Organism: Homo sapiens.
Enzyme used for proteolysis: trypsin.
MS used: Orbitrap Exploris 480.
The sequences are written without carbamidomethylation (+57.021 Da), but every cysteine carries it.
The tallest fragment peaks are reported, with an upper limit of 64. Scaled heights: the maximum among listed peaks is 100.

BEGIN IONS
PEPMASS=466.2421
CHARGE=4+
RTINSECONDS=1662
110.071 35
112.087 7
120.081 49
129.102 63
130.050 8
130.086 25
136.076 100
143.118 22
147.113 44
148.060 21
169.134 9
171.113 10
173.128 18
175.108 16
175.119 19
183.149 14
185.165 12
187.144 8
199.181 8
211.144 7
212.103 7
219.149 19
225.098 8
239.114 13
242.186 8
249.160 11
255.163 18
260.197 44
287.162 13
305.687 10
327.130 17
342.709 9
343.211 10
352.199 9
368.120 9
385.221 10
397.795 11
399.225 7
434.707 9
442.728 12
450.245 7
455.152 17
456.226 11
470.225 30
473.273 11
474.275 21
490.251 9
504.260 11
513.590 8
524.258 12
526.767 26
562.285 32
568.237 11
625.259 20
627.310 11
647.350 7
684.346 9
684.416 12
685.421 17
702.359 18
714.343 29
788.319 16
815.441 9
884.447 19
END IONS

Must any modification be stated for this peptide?
Yes, the peptide carries oxidation on M1.

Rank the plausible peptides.
M[Oxidation]LRSPTLYGISHDDLK
Match confidence: 0.99

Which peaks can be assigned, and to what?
[(147.113, "y1"), (260.197, "y2"), (490.251, "y4"), (627.310, "y5"), (714.343, "y6"), (884.447, "y8"), (442.728, "y8++"), (524.258, "y9++"), (504.260, "b4"), (702.359, "b6"), (815.441, "b7"), (129.102, "y1-H2O"), (130.086, "y1-NH3"), (242.186, "y2-H2O"), (684.346, "b6-H2O"), (450.245, "precursor-CH4SO++++"), (368.120, "internal HDD"), (399.225, "internal SPTL"), (455.152, "internal SHDD"), (110.071, "Imm-H"), (112.087, "Imm-R-NH3"), (136.076, "Imm-Y")]

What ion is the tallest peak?
m/z: 136.076 | Ion: Imm-Y | Description: the immonium ion of tyrosine

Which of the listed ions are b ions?
b4, b6 and b7.

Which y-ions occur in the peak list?
y1, y2, y4, y5, y6, y8 and y9.

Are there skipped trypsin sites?
Total missed: 1 (after R3).